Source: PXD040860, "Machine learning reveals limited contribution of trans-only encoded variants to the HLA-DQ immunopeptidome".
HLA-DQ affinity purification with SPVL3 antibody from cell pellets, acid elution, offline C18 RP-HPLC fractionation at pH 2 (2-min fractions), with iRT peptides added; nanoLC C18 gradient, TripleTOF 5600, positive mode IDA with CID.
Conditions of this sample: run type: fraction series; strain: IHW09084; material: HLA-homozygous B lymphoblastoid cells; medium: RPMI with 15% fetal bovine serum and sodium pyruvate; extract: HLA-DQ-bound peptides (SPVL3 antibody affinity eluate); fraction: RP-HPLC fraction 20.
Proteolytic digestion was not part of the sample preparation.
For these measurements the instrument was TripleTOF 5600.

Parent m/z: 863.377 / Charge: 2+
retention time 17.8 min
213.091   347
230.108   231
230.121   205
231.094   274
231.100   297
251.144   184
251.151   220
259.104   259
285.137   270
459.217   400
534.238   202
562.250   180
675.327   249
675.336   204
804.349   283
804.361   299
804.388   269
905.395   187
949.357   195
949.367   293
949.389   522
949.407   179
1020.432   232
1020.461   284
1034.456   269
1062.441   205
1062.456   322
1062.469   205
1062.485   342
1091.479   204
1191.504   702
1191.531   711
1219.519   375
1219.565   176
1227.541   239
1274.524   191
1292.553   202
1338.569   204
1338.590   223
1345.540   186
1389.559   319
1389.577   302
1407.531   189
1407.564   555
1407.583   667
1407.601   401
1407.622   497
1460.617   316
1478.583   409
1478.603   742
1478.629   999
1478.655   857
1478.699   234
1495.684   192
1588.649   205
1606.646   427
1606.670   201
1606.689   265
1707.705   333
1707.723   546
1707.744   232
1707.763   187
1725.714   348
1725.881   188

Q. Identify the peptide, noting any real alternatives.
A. {"SGNEGGYFHIETDAQT": "99%"}

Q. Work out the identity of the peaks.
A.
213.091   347 ?
230.108   231 ?
230.121   205 ?
231.094   274 ?
231.100   297 y2-NH3
251.144   184 ?
251.151   220 ?
259.104   259 b3
285.137   270 ?
459.217   400 ?
534.238   202 ?
562.250   180 ?
675.327   249 ?
675.336   204 ?
804.349   283 ?
804.361   299 ?
804.388   269 ?
905.395   187 ?
949.357   195 ?
949.367   293 ?
949.389   522 b9
949.407   179 ?
1020.432   232 ?
1020.461   284 ?
1034.456   269 ?
1062.441   205 ?
1062.456   322 ?
1062.469   205 b10
1062.485   342 ?
1091.479   204 ?
1191.504   702 b11
1191.531   711 ?
1219.519   375 ?
1219.565   176 ?
1227.541   239 ?
1274.524   191 b12-H2O
1292.553   202 b12
1338.569   204 ?
1338.590   223 y12
1345.540   186 ?
1389.559   319 ?
1389.577   302 b13-H2O
1407.531   189 ?
1407.564   555 ?
1407.583   667 b13
1407.601   401 ?
1407.622   497 ?
1460.617   316 b14-H2O
1478.583   409 ?
1478.603   742 ?
1478.629   999 b14
1478.655   857 ?
1478.699   234 ?
1495.684   192 ?
1588.649   205 b15-H2O
1606.646   427 ?
1606.670   201 b15
1606.689   265 ?
1707.705   333 ?
1707.723   546 ?
1707.744   232 ?
1707.763   187 ?
1725.714   348 ?
1725.881   188 ?

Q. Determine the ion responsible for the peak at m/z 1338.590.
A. The peak at m/z 1338.590 belongs to y12, i.e. the last 12 residues (GGYFHIETDAQT), charge 1+.

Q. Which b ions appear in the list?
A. b3, b9, b10, b11, b12, b13, b14 and b15.

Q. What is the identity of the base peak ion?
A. What appears at m/z 1478.629 is b14, namely the first 14 residues (SGNEGGYFHIETDA), charge 1+.